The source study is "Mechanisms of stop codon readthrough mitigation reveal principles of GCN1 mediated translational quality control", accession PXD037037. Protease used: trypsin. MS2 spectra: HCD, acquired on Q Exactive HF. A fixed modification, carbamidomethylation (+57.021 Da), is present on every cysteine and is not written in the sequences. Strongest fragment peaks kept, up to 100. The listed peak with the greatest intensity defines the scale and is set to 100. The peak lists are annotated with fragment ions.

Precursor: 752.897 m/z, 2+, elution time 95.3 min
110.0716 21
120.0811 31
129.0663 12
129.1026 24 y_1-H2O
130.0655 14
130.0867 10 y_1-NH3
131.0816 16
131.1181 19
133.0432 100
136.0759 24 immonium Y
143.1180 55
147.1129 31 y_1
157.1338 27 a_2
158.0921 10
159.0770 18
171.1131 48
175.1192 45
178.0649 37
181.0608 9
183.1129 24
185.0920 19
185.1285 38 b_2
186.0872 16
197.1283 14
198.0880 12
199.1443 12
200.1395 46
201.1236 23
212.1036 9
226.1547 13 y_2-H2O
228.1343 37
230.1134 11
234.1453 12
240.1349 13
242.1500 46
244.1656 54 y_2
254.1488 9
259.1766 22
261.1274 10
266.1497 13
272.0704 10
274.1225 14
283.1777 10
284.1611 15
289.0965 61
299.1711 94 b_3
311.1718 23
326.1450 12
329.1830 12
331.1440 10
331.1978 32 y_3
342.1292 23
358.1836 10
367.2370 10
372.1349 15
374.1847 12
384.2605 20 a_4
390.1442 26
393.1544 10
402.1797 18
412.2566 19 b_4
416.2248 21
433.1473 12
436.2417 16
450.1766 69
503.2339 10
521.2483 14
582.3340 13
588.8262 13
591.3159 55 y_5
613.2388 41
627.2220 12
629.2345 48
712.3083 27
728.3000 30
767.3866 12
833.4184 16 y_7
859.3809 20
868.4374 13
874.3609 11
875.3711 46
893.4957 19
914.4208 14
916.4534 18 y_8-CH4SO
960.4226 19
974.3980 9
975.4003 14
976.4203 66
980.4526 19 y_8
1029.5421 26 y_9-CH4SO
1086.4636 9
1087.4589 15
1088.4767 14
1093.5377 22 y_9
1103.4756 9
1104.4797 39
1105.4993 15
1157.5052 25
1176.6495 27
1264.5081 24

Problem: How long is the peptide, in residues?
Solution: Its length is 13 residues.

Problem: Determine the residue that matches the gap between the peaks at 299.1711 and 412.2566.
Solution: The gap equals 113.0855 and corresponds to leucine or isoleucine (L/I), which has a residue mass of 113.0841.

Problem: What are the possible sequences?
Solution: LANILM[Oxidation]NQPYSPK
P(correct): 99%
Alternatives: nothing close